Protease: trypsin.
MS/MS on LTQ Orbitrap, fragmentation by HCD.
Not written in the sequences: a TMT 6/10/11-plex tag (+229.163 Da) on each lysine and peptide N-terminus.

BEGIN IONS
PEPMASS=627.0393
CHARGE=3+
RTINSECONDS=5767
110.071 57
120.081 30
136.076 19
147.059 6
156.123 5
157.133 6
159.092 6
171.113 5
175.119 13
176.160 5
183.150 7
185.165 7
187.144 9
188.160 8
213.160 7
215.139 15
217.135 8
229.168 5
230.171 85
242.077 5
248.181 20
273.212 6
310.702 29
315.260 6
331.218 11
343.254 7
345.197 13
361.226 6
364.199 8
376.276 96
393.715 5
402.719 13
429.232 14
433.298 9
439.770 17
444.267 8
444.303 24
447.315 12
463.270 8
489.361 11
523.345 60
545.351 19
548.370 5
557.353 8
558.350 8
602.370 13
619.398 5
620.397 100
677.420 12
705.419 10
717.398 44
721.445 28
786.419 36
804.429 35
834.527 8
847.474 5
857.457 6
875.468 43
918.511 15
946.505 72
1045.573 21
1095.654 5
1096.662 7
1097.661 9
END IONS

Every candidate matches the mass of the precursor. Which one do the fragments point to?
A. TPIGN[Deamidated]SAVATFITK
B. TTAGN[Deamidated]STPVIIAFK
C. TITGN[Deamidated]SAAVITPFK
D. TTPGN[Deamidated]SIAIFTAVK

The peptide is TITGN[Deamidated]SAAVITPFK (C).

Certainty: 99%
Fragment ions:
| m/z | ion |
|---|---|
| 620.40 | y3 |
| 376.28 | y1 |
| 230.17 | intact tag |
| 946.51 | b8 |
| 523.35 | y2 |
| 717.40 | b5 |
| 875.47 | b7 |
| 786.42 | b6-H2O |
| 804.43 | b6 |
| 120.08 | immonium F |
| 310.70 | y3 2+ |
| 721.45 | y4 |
| 444.30 | b2 |
| 1045.57 | b9 |
| 545.35 | b3 |
| 918.51 | a8 |
| 215.14 | internal IT |
| 602.37 | b4 |
| 331.22 | b1 |
| 187.14 | internal IT-CO |
| 834.53 | y5 |
| 185.17 | internal VI-CO |
| 213.16 | internal VI |
| 361.23 | y4 2+ |
| 857.46 | b7-H2O |
| 847.47 | a7 |
| 171.11 | internal AV |